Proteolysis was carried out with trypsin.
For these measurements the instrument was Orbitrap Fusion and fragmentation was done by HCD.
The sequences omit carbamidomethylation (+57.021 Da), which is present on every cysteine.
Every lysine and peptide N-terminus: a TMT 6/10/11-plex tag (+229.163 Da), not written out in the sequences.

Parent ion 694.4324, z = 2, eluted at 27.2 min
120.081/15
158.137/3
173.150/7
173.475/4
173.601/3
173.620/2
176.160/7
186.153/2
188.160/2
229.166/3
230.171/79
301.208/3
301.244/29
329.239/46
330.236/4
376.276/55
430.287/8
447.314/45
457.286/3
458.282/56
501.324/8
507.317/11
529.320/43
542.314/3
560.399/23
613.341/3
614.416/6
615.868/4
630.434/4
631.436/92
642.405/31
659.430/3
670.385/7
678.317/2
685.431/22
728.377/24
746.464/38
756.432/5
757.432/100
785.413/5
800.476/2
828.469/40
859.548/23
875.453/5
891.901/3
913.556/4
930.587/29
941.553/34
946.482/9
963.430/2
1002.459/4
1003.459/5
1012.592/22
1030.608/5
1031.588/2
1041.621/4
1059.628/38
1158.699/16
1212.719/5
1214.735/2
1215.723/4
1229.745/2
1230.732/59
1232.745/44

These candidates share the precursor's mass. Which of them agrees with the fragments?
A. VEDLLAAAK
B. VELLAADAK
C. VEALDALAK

Answer: C
Tally of matched b and y ions: 8 for A, 8 for B and 16 for C.

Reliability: almost certain, 99%
Interpreted peaks: [(376.276, "y1"), (447.314, "y2"), (560.399, "y3"), (631.436, "y4"), (746.464, "y5"), (859.548, "y6"), (930.587, "y7"), (1059.628, "y8"), (329.239, "b1"), (458.282, "b2"), (529.320, "b3"), (642.405, "b4"), (757.432, "b5"), (828.469, "b6"), (941.553, "b7"), (1012.592, "b8"), (614.416, "y4-NH3"), (913.556, "y7-NH3"), (457.286, "y7-NH3^2+"), (1041.621, "y8-H2O"), (301.244, "a1"), (430.287, "a2"), (501.324, "a3"), (800.476, "a6"), (685.431, "precursor-H2O^2+"), (230.171, "tag ion")]